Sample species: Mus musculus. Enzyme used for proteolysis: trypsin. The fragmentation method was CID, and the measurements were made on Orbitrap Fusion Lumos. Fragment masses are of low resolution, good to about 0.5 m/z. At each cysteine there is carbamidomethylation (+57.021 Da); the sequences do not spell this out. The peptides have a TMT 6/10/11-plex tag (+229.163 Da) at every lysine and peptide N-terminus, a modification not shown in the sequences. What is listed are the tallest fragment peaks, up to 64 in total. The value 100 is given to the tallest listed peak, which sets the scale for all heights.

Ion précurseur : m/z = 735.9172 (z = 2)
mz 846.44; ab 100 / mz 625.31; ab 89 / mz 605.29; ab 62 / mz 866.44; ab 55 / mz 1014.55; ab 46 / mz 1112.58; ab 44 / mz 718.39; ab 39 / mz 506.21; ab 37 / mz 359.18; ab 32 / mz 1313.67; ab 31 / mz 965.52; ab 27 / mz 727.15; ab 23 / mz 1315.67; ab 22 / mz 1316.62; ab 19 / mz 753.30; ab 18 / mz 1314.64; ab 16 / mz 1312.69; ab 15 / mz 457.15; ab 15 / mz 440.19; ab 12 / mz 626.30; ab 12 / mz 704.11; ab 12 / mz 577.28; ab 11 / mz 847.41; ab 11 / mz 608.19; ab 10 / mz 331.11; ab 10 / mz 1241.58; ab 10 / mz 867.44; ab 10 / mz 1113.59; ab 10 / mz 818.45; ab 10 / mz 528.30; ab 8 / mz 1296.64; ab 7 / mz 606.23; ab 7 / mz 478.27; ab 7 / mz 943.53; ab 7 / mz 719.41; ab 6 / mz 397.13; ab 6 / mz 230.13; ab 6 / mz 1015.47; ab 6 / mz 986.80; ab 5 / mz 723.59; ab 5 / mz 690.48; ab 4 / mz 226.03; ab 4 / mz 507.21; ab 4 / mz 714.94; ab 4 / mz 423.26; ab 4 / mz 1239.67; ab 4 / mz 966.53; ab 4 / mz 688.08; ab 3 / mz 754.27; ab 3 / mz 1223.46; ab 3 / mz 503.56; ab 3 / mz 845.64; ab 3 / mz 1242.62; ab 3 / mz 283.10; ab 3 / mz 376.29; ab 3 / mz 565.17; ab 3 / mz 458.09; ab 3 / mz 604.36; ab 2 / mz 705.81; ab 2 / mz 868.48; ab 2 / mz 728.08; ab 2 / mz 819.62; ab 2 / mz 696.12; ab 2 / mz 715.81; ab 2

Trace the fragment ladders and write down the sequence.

The 2+ precursor at m/z 735.9172 corresponds to a neutral mass of 1469.820 Da.

y ladder from the C-terminus, baseline water + proton = 19.018:
y? 457.15: +438.13 = an unassigned stretch
y? 528.30: +71.15 = A
y? 625.31: +97.01 = P
y? 753.30: +127.99 = Q
y? 866.44: +113.14 = L/I
y? 965.52: +99.08 = V
y? 1112.58: +147.06 = F
From the end of the y ladder to the whole peptide (MH+): 358.25 = E with the terminal +229.16

b ladder as read from the N-terminus, with a proton (1.007) as the base:
b1 359.18: +358.17 = E with the terminal +229.16
b2 506.21: +147.03 = F
b3 605.29: +99.08 = V
b4 718.39: +113.10 = L/I
b5 846.44: +128.05 = Q
b6 943.53: +97.09 = P
b7 1014.55: +71.02 = A
b9 1239.67: +225.12 = a gap that fits P + Q (order open)
b10 1296.64: +56.97 = G
The last b ion falls 156.18 short of MH+ minus water, which corresponds to R

Partial sequence: EFVLQPA[gap 225.12]GR. I and L are not distinguished.

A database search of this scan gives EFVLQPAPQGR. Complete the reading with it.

PQ accounts for the 225.12 gap (calc. 225.111).
Total: 1469.819 Da calculated, 1469.820 Da from the precursor.

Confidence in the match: near certain, 99%
Marked peaks: 457.15 = y4 | 528.30 = y5 | 625.31 = y6 | 753.30 = y7 | 866.44 = y8 | 965.52 = y9 | 1112.58 = y10 | 359.18 = b1 | 506.21 = b2 | 605.29 = b3 | 718.39 = b4 | 846.44 = b5 | 943.53 = b6 | 1014.55 = b7 | 1239.67 = b9 | 1296.64 = b10 | 440.19 = y4-NH3 | 608.19 = y6-NH3 | 331.11 = a1 | 478.27 = a2 | 577.28 = a3 | 690.48 = a4 | 818.45 = a5 | 727.15 = precursor-H2O 2+ | 458.09 = y4 M+1 | 507.21 = b2 M+1 | 606.23 = b3 M+1 | 626.30 = y6 M+1 | 719.41 = b4 M+1 | 754.27 = y7 M+1 | 847.41 = b5 M+1 | 867.44 = y8 M+1 | 966.53 = y9 M+1 | 1015.47 = b7 M+1 | 1113.59 = y10 M+1